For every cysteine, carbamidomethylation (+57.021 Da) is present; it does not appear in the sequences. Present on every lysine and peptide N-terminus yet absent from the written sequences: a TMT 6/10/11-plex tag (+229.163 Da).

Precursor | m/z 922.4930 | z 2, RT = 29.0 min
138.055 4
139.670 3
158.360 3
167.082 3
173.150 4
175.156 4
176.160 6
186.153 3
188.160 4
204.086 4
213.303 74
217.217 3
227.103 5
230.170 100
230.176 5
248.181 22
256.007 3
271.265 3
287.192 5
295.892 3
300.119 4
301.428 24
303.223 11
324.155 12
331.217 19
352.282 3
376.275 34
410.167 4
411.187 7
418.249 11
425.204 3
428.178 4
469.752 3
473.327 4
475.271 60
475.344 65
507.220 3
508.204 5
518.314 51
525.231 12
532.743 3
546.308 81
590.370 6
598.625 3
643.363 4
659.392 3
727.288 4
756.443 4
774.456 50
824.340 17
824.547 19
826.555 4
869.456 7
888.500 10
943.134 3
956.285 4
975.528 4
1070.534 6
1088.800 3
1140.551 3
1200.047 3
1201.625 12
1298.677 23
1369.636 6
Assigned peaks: 376.28: y_1 +K, 475.34: y_2 +V, 590.37: y_3 +D, 774.46: y_5 +PS, 888.50: y_6 +N, 975.53: y_7 +S, 1201.63: y_9 +PE, 1298.68: y_10 +P, 331.22: b_1 +T, 418.25: b_2 +S, 475.27: b_3 +G, 546.31: b_4 +A, 643.36: b_5 +P, 869.46: b_7 +PE, 1070.53: b_9 +SN, 1369.64: b_12 +PSD, 659.39: y_4-H2O, 756.44: y_5-H2O, 303.22: a_1, 518.31: a_4, 227.10: int(PE), 300.12: int(PSD), 324.16: int(PPE), 411.19: int(PPES), 428.18: int(PESN), 525.23: int(PPESN), 230.17: tag ion
Putative peptide: TSGAPPESNPSDVK (prob. 0.99)
Mods: only the fixed ones | Elemental formula: C73[13C]8H132N18[15N]2O28 | Monoisotopic mass: 1842.9729 Da | Explained intensity: 69% | Backbone bonds with an ion: 11 of 13 | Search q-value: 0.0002 | Taxon: Mus musculus | Neutral mass: 1842.971 Da

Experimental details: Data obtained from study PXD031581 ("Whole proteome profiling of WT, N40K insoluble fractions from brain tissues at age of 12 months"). The specimen is from Mus musculus. Sample conditions: run type: fraction series; material: hippocampus; time: 12 months of age; extract: RIPA-insoluble fraction (8 M urea, 2% SDS); tmt mix: wild type and N40K transgenic; fraction: 28. The peptides result from digestion with trypsin. Note that the data were acquired on Q Exactive HF with HCD fragmentation.